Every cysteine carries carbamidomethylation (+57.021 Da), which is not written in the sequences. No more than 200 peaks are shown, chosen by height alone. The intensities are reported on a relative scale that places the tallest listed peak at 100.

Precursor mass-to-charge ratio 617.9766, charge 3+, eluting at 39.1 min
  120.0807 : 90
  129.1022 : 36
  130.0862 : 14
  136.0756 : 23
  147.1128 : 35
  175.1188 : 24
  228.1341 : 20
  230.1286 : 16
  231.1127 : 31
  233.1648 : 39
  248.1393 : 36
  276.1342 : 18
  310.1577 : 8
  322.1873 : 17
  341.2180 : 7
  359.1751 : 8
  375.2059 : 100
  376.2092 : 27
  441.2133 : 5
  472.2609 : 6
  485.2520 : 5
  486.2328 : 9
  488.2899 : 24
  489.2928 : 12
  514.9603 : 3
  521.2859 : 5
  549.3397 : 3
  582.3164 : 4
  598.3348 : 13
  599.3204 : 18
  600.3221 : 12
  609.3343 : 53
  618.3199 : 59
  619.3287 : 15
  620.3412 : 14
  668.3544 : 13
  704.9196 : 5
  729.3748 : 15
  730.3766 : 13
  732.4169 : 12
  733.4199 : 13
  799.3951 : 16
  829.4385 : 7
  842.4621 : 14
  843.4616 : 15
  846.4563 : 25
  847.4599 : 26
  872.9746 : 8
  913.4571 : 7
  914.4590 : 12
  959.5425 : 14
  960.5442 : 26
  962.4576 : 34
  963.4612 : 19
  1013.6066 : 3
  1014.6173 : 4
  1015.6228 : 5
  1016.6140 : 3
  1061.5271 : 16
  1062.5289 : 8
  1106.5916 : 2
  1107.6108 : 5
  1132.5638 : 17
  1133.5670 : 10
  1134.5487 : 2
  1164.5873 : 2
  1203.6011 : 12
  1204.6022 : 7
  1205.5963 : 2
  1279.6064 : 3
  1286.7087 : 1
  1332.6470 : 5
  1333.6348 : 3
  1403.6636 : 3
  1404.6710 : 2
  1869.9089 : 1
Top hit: LFSTAEAAVYMFSMKR, 0.99
Calculated mass: 1850.9059 Da
Mass error: +1.1 ppm
Backbone bonds with an ion: 9 of 15
Protein match: Cyclin-G-associated kinase (GAK, O14976)
Protein positions: 528-543
Protein's organism: Homo sapiens
Explained peaks:
120.0807,imm(F)
233.1648,a2
962.4576,y7
175.1188,y1
136.0756,imm(Y)
963.4612,y7 M+1
1132.5638,y9
1061.5271,y8
799.3951,y6
668.3544,y5
1203.6011,y10
1133.5670,y9 M+1
1062.5289,y8 M+1
1204.6022,y10 M+1
1332.6470,y11
521.2859,y4
1205.5963,y10 M+2

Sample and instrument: Sample organism: Homo sapiens. Digestion protease: trypsin. Fragment ions were generated by HCD.